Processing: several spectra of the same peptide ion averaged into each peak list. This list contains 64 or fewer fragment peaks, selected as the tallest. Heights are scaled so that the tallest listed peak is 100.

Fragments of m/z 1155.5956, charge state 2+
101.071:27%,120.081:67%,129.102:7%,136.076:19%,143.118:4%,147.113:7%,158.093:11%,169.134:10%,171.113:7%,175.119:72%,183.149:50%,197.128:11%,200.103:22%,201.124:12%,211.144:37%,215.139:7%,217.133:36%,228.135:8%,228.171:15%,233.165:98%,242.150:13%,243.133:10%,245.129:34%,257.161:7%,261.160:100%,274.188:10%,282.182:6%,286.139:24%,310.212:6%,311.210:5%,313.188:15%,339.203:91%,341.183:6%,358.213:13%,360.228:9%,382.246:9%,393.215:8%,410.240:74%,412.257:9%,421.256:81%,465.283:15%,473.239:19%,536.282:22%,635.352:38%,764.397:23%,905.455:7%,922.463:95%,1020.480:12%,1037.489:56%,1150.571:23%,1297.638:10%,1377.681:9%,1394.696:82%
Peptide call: LFVPLQAM[Oxidation]PFIDGTEVDFVR (99%)
Modified residues: oxidation on M8
Formula: C108H164N24O30S
Matched intensity: 88%
Stretches of unproven order: L1-F2, P4-M8, G13-T14
Identified fragments:
101.071:27% = Imm-Q,120.081:67% = Imm-F,129.102:7% = ?,136.076:19% = ?,143.118:4% = ?,147.113:7% = ?,158.093:11% = y1-NH3,169.134:10% = internal-VP-CO,171.113:7% = ?,175.119:72% = y1,183.149:50% = internal-PL-CO,197.128:11% = internal-VP,200.103:22% = internal-QA,201.124:12% = ?,211.144:37% = internal-PL,215.139:7% = ?,217.133:36% = internal-PF-CO,228.135:8% = ?,228.171:15% = ?,233.165:98% = a2,242.150:13% = internal-LQ,243.133:10% = ?,245.129:34% = internal-PF,257.161:7% = y2-NH3,261.160:100% = b2,274.188:10% = y2,282.182:6% = ?,286.139:24% = internal-IDG,310.212:6% = internal-VPL,311.210:5% = ?,313.188:15% = internal-LQA,339.203:91% = internal-PLQ,341.183:6% = ?,358.213:13% = internal-PFI,360.228:9% = b3,382.246:9% = ?,393.215:8% = ?,410.240:74% = internal-PLQA,412.257:9% = ?,421.256:81% = y3,465.283:15% = ?,473.239:19% = internal-PFID,536.282:22% = y4,635.352:38% = y5,764.397:23% = y6,905.455:7% = ?,922.463:95% = y8,1020.480:12% = ?,1037.489:56% = y9,1150.571:23% = y10,1297.638:10% = y11,1377.681:9% = y12-NH3,1394.696:82% = y12

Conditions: The sample derives from Escherichia coli. Fragment ions were generated by HCD.